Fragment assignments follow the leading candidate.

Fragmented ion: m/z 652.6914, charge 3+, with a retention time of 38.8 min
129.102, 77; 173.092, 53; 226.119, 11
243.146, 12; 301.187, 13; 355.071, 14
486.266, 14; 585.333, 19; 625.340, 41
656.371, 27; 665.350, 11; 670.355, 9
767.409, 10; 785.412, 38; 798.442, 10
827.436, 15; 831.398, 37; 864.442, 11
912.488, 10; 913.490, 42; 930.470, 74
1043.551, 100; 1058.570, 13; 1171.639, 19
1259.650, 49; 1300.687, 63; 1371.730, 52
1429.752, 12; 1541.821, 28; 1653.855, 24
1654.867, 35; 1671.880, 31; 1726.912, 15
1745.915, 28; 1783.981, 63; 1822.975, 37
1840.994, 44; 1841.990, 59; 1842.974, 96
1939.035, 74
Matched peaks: y2 +GP at 173.092 | y3 +K at 301.187 | y5 +AN at 486.266 | y6 +V at 585.333 | y7 +A at 656.371 | y8 +E at 785.412 | y16 at 1745.915 | y17 +P at 1842.974 | b7 at 831.398 | b8 +V at 930.470 | b9 +L at 1043.551 | b10 +K at 1171.639 | b11 +E at 1300.687 | b12 +A at 1371.730 | b14 +VA at 1541.821 | b16 +NK at 1783.981 | b17 +G at 1840.994 | y8-H2O at 767.409 | y16-H2O++ at 864.442 | y17-NH3++ at 913.490 | b17-H2O at 1822.975 | b17-NH3++ at 912.488 | internal NK at 243.146 | b17 13C at 1841.990
Matches:
1. LPYGREDVLKEAVANKGP	99%
Modified residues: none
Chemical formula: C87H142N24O27
Theoretical neutral mass: 1955.0476 Da
Explained intensity: 68%
Cleavages seen: 13 of 17
Protein: Cathepsin S (CTSS, P25774)

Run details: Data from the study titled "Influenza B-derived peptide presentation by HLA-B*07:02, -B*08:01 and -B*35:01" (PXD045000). This sample is of Homo sapiens origin. The sample: strain: C1R.B*07:02; material: B-lymphoblastoid cells; genotype: transfected with HLA-B*07:02; treatment: uninfected; extract: HLA class I peptides immunopurified with W6/32 antibody; fraction: pool 7. The spectra come from peptides that were not subjected to protease digestion. Run on Q Exactive.